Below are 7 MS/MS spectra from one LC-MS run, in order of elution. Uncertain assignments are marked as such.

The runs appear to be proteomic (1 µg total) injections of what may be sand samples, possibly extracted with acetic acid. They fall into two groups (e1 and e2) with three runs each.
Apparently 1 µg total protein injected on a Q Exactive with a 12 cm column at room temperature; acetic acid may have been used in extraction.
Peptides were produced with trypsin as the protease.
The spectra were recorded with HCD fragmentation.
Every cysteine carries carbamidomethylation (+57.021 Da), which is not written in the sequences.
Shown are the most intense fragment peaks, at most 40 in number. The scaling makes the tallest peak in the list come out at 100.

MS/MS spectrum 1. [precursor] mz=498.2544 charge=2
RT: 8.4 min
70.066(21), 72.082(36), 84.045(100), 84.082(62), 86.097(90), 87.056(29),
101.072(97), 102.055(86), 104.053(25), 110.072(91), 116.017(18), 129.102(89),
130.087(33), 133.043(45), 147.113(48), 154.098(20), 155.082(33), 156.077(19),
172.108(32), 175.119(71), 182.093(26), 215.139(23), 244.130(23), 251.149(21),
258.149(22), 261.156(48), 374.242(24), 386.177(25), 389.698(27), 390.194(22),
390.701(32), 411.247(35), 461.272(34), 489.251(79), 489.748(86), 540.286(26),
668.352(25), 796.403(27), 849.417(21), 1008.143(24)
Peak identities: no assignments
Putative peptide: unidentified

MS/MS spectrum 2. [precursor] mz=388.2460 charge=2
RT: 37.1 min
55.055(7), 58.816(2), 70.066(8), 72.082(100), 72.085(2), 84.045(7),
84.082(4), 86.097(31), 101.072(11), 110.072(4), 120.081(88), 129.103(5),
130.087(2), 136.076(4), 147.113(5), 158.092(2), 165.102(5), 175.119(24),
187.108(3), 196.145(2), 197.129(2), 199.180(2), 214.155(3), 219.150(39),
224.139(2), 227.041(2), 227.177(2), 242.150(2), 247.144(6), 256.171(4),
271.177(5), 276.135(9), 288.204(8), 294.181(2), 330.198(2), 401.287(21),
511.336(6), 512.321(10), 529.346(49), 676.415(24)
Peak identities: {"175.119": "y1", "288.204": "y2", "529.346": "y5", "676.415": "y6", "247.144": "b2", "158.092": "y1-NH3", "271.177": "y2-NH3", "512.321": "y5-NH3", "330.198": "y6-NH3(2+)", "219.150": "a2", "242.150": "internal-ALG", "72.082": "imm(V)", "86.097": "imm(L/I)", "120.081": "imm(F)"}
Putative peptide: VFALGLR 0.45; alternatively something else 0.55

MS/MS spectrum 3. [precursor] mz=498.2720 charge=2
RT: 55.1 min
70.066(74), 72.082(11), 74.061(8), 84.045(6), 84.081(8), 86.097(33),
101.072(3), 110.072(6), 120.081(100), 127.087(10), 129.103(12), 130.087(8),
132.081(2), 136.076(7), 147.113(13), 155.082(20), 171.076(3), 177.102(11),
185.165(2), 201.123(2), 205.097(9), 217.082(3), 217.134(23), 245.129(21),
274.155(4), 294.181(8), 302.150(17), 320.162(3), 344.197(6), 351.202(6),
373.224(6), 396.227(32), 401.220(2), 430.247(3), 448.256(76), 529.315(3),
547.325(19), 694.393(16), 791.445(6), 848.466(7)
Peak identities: {"147.113": "y1", "294.181": "y2", "351.202": "y3", "448.256": "y4", "547.325": "y5", "694.393": "y6", "791.445": "y7", "396.227": "y7(2+)", "848.466": "y8", "205.097": "b2", "302.150": "b3", "129.103": "y1-H2O", "130.087": "y1-NH3", "430.247": "y4-H2O", "177.102": "a2", "274.155": "a3", "127.087": "internal-GP-CO", "155.082": "internal-GP", "217.134": "internal-PF-CO", "245.129": "internal-PF", "344.197": "internal-PFV", "401.220": "internal-GPFV", "70.066": "imm(P)", "72.082": "imm(V)", "84.081": "imm(K-NH3)", "120.081": "imm(F)"}
Putative peptide: FGPFVPGFK 0.99
Modified residues: none

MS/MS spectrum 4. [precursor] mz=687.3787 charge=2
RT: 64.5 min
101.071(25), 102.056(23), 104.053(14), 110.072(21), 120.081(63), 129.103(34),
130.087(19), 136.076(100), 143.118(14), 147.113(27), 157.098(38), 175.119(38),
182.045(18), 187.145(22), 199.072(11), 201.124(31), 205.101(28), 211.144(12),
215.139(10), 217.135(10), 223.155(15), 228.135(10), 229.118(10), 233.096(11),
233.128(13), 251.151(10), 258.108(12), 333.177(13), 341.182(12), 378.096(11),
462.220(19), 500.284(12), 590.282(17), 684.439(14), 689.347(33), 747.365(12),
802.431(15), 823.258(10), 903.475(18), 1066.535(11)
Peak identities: no assignments
Putative peptide: no peptide assigned

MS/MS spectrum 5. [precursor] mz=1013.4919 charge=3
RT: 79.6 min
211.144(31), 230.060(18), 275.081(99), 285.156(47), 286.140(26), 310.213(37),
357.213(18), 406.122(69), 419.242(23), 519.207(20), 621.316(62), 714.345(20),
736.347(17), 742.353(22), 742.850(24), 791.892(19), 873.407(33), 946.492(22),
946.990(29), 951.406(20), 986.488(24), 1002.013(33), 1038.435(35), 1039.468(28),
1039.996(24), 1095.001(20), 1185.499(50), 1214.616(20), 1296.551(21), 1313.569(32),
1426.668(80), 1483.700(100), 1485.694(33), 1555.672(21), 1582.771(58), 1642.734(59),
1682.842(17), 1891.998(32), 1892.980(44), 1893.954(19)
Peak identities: no assignments
Putative peptide: unassigned

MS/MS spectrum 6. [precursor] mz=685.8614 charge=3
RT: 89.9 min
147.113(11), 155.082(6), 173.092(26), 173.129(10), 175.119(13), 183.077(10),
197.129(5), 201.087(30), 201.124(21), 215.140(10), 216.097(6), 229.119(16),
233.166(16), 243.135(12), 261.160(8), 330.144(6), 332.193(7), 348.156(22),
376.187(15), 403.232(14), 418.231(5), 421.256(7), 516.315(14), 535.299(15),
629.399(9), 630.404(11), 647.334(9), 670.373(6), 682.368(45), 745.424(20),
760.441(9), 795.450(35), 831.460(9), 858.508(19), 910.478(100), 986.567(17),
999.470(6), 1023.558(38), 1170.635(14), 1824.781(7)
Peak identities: no assignments
Putative peptide: no confident match

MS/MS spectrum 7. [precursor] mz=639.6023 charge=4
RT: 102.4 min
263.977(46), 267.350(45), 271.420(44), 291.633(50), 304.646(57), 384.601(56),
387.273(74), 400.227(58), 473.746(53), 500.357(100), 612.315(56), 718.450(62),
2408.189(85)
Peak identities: {"387.273": "y3", "500.357": "y4", "400.227": "b7(2+)"}
Putative peptide: WNGIKISQIDQVQSEIDTLIVR 0.60; alternatively something else 0.40